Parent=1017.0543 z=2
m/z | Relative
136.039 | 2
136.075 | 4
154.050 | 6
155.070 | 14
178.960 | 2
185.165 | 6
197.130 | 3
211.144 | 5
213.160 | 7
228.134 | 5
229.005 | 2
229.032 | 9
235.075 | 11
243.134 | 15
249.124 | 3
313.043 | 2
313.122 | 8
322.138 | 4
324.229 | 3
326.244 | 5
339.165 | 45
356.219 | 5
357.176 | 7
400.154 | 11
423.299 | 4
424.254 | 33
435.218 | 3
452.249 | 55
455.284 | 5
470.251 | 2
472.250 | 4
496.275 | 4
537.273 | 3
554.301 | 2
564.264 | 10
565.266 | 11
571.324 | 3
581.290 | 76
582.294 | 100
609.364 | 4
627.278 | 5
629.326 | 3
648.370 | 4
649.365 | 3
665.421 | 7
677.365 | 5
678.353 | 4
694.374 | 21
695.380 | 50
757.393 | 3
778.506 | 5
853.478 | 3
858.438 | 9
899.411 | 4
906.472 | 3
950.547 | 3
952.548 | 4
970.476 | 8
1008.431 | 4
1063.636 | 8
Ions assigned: 313.12 is y2; 400.15 is y3; 627.28 is y6; 970.48 is y9; 213.16 is b2; 326.24 is b3; 455.28 is b4; 665.42 is b6; 778.51 is b7; 950.55 is b9; 1063.64 is b10; 249.12 is y2-CH4SO; 906.47 is y9-CH4SO; 185.17 is a2
Peptide: VILEPLIGDLPFVGAVSM(+15.99)F [0.90]
Mods: oxidation on M18
Theoretical neutral mass: 2032.0955 Da
Matched intensity: 12%
Bond coverage: 10 of 18
Source protein: Extended synaptotagmin-1 (ESYT1, Q9BSJ8)
Protein positions: 245-263
Species: Homo sapiens
Observed mass: 2032.094 Da
Peptide ends: one end was not made by the enzyme
Residues the ladder does not order: V1-I2, P5-L6, G8-D9, P11-V13, G14-V16, M18-F19

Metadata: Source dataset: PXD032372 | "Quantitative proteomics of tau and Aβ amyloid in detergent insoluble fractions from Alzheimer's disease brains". This one is from Homo sapiens. Recorded for this sample: material: frontal cortex; clinical group: Alzheimer's disease. Proteins were proteolysed with trypsin. Spectra from Orbitrap Eclipse, fragmentation method HCD.